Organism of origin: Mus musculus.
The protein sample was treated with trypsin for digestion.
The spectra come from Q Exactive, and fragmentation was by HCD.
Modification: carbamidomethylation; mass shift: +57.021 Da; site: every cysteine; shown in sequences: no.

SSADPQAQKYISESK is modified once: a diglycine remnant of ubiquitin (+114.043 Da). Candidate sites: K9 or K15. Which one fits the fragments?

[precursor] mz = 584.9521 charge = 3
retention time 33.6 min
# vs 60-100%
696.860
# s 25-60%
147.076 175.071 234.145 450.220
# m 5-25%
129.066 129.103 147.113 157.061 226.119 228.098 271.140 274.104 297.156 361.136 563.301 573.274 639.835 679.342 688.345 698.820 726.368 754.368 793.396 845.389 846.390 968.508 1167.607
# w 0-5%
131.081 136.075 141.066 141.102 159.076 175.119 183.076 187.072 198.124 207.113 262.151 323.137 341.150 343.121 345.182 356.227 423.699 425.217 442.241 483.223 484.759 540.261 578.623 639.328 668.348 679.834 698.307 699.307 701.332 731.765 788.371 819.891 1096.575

A fit to y_2 at 234.145, y_4 at 450.220 and y_6 at 726.368 is obtained with K9 and not with K15. With the modification at K9, the peptide reads SSADPQAQK[GG]YISESK.

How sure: firm, 99%
Explained peaks: 696.86 -> y_11^2+, 147.08 -> a_2, 175.07 -> b_2, 450.22 -> y_4, 234.15 -> y_2, 726.37 -> y_6, 226.12 -> internal PQ, 157.06 -> b_2-18, 1167.61 -> y_9, 228.10 -> b_3-18, 129.10 -> y_1-18, 563.30 -> y_5, 754.37 -> y_12^2+, 968.51 -> y_7, 297.16 -> internal PQA, 688.35 -> y_11-17^2+, 147.11 -> y_1, 361.14 -> b_4, 274.10 -> internal SAD, 198.12 -> internal PQ-28, 159.08 -> internal SA, 141.07 -> internal SA-18, 1096.58 -> y_8, 136.08 -> imm. Y, 639.33 -> y_10-18^2+, 187.07 -> internal AD, 425.22 -> internal PQAQ, 343.12 -> b_4-18, 131.08 -> internal SA-28, 442.24 -> internal AQK[GG], 484.76 -> y_7^2+, 345.18 -> y_3-18